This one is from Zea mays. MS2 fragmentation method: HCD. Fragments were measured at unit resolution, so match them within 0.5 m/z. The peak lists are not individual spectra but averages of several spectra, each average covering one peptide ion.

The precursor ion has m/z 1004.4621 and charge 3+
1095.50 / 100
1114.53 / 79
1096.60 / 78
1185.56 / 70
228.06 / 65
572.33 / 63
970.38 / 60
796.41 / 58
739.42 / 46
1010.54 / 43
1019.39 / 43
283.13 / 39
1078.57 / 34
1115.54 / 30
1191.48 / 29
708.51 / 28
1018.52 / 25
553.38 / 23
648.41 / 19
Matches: {"ANIPHSFAGAS[Phospho]PPSPSPMAGSSSGPAPGQAAK": "outside chance, 35%", "ANIPHS[Phospho]FAGASPPSPSPMAGSSSGPAPGQAAK": "outside chance, 10%", "ANIPHSFAGASPPS[Phospho]PSPMAGSSSGPAPGQAAK": "outside chance, 5%", "ANIPHSFAGASPPSPS[Phospho]PMAGSSSGPAPGQAAK": "outside chance, 5%", "another sequence or form": "uncertain, 45%"}
Fragment ions, taking the likeliest candidate: 1114.53 [y13], 1185.56 [y14], 970.38 [y11], 796.41 [y9], 739.42 [y8], 1078.57 [y24-H2O^2], 1115.54 [y13 M+1], 1191.48 [y27-H3PO4^2], 553.38 [y6-H2O]